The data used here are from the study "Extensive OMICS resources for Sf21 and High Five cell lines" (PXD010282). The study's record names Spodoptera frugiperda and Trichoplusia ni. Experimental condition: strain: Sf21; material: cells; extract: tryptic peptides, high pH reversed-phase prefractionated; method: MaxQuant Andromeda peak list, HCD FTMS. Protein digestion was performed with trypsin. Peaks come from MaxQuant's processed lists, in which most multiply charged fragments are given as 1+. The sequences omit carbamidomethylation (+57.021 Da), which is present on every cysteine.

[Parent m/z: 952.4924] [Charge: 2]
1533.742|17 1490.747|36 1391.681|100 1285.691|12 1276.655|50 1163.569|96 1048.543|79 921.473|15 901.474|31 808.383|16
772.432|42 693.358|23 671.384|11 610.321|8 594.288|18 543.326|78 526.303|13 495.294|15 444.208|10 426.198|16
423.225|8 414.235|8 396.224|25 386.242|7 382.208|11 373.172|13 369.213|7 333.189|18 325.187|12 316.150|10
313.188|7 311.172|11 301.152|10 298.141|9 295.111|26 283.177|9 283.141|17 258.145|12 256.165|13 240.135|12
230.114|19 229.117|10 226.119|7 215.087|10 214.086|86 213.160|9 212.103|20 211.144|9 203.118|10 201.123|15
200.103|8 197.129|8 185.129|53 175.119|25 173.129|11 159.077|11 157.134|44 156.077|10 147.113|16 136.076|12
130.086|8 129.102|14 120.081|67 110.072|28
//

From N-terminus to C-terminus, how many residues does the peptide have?
18 residues.

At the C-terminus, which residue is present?
It is arginine (R).

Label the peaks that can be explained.
y1 (175.119), y3 (333.189), y5 (543.326), y6 (671.384), y7 (772.432), y8 (901.474), y9 (1048.543), y10 (1163.569), y11 (1276.655), y12 (1391.681), y13 (1490.747), b2 (185.129), b3 (256.165), b4 (313.188), b5 (414.235), y5-NH3 (526.303), b5-H2O (396.224), b6-H2O (495.294), b7-H2O (610.321), a2 (157.134), a5 (386.242), internal-GT (159.077), internal-TV-CO (173.129), internal-TV (201.123), internal-PL (211.144), internal-TQ-H2O (212.103), internal-QP (226.119), internal-DI (229.117), internal-TQ (230.114), internal-GTV-H2O (240.135), internal-GTV (258.145), internal-TVD-H2O (298.141), internal-TVD (316.150), internal-PLGT (369.213), internal-GTVD (373.172), immonium F (120.081)

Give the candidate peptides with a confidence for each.
1. ALAGTVDIDFETQPLGTR, confident

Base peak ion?
Ion: y12. m/z: 1391.681. Corresponds to the last 12 residues (DIDFETQPLGTR), charge 1+.